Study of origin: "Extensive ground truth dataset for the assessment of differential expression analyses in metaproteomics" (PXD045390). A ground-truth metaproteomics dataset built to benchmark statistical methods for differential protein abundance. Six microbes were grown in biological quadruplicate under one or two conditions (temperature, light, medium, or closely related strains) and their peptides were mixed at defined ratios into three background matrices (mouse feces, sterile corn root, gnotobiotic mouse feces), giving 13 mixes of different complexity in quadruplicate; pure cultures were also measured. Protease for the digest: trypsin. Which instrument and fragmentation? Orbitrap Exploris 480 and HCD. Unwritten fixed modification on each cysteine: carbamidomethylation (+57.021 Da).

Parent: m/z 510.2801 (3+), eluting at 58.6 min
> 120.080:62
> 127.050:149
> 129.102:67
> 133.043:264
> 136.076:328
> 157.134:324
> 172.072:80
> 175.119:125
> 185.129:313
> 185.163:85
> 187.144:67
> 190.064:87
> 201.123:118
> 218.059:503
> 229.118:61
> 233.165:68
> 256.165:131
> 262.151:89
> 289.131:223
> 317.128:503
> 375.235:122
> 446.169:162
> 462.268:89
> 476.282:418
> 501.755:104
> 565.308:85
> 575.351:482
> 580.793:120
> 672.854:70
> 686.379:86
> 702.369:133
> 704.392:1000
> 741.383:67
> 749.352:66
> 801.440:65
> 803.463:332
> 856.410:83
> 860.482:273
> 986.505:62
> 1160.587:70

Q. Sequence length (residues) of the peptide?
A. The peptide is 14 residues long.

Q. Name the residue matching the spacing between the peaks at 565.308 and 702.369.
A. Subtraction gives 137.061, which matches the residue mass of histidine (H) (137.059).

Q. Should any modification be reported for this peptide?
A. Modifications to report: none.

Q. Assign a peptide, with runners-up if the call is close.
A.
1. IAALSSGQVHYINR: high, 99%

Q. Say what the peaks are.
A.
175.119 y1 +R
565.308 y4 +YIN
702.369 y5 +H
801.440 y6 +V
1160.587 y10
580.793 y10++
672.854 y12++ +AL
185.129 b2 +IA
256.165 b3 +A
157.134 a2
136.076 imm. Y
Further peaks fit a co-eluting peptide: CGVEVTLSR (2+), giving b2 218.059, y2 262.151, b3 317.128, y3 375.235, b4 446.169, y4 476.282, y5 575.351, y6 704.392, y7 803.463, y8 860.482